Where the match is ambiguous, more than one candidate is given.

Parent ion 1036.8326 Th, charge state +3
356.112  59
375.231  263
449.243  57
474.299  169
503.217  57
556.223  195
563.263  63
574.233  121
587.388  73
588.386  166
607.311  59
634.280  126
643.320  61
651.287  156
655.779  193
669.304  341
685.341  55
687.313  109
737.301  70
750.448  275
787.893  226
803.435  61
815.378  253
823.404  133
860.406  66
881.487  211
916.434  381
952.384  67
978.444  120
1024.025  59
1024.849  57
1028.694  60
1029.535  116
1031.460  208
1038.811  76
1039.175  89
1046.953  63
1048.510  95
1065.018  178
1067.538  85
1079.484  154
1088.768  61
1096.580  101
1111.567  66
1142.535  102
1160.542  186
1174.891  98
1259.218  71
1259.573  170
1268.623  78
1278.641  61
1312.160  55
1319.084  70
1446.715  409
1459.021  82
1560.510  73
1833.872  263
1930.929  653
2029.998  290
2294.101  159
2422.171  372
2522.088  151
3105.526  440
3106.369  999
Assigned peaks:
* 375.23 = y3
* 474.30 = y4
* 587.39 = y5
* 750.45 = y6
* 881.49 = y7
* 1446.72 = y12
* 787.89 = y13++
* 823.40 = y14++
* 916.43 = y16++
* 1930.93 = y17
* 2030.00 = y18
* 2294.10 = y20
* 2422.17 = y21
* 574.23 = b5
* 687.31 = b6
* 815.38 = b7
* 978.44 = b8
* 1079.48 = b9
* 2522.09 = b22
* 356.11 = b3-H2O
* 556.22 = b5-H2O
* 669.30 = b6-H2O
* 1160.54 = b10-H2O
Suggested sequence: EEDISIQYTVVGEAQGFM[Oxidation]DVMYLVLSR, 0.80 or EEDISIQYTVVGEAQGFMDVM[Oxidation]YLVLSR, 0.20

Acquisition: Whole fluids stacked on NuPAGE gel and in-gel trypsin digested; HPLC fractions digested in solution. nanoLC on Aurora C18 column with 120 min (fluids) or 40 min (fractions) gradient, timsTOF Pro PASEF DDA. Proteolysis was carried out with trypsin. Mass spectrometer: timsTOF Pro.